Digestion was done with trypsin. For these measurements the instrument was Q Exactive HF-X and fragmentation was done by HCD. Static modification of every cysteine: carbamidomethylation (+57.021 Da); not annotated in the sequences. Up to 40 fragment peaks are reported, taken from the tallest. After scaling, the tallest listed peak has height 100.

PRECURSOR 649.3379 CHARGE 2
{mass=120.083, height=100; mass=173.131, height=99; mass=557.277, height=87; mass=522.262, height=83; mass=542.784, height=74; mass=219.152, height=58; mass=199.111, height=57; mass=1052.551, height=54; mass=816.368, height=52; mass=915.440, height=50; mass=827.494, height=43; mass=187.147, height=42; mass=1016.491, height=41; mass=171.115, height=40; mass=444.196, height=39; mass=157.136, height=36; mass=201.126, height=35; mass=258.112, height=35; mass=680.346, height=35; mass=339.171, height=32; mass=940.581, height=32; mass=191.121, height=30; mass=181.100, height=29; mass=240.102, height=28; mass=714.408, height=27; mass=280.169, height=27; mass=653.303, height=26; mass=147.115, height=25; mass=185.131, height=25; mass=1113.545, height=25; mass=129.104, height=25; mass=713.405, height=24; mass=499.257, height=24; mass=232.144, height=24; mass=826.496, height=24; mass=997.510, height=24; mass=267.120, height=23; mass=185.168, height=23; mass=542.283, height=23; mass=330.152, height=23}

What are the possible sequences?
IAPTVYMPYDK (prob. 0.99)

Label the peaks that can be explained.
129.104 = y1-H2O, 147.115 = y1, 157.136 = a2, 185.131 = b2, 522.262 = y4, 557.277 = y9++, 653.303 = y5, 816.368 = y6, 915.440 = y7, 1016.491 = y8, 1113.545 = y9

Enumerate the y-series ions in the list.
y1, y4, y5, y6, y7, y8 and y9.

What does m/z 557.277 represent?
Peak m/z 557.277 -> y9++: the last 9 residues (PTVYMPYDK), charge 2+.

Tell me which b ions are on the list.
b2.

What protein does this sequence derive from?
Fe/B12 periplasmic-binding domain-containing protein (CNY62_04545, A0A1D2LUY3, Brochothrix thermosphacta), residues 130 to 140; number of other genes with the same peptide: 1.